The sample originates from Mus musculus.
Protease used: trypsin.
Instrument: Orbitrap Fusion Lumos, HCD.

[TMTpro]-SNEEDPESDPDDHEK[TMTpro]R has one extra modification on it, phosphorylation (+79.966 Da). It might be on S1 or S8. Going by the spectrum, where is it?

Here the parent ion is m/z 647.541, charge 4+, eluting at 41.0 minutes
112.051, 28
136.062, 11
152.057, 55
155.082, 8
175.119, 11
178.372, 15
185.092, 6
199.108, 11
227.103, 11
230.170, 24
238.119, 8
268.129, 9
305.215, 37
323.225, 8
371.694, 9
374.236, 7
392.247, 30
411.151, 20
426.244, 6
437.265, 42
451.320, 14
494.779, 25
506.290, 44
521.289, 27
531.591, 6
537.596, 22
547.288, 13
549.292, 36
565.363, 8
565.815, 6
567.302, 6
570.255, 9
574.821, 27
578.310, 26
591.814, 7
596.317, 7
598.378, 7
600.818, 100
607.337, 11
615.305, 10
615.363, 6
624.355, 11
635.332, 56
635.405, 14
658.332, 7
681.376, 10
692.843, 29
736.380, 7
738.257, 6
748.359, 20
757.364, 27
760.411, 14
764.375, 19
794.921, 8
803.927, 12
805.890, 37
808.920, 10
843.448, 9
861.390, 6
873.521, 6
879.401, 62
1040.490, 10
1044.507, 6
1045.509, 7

S8 bears the modification, and the peptide is [TMTpro]-SNEEDPES[Phospho]DPDDHEK[TMTpro]R. Ion evidence (b2 at 506.290, b3 at 635.332 and b5 at 879.401) fits S8, not S1.

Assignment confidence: 0.99
Fragment annotation: 175.119 y1; 199.108 internal PE-CO; 227.103 internal PE; 305.215 tag ion; 392.247 b1; 437.265 y4 2+; 494.779 y5 2+; 506.290 b2; 570.255 y11 3+; 591.814 y7-H2O 2+; 600.818 y7 2+; 607.337 a3; 635.332 b3; 658.332 y8 2+; 692.843 y9-H3PO4 2+; 736.380 a4; 757.364 y10-H3PO4 2+; 764.375 b4; 805.890 y11-H3PO4 2+; 861.390 b5-H2O; 873.521 y4; 879.401 b5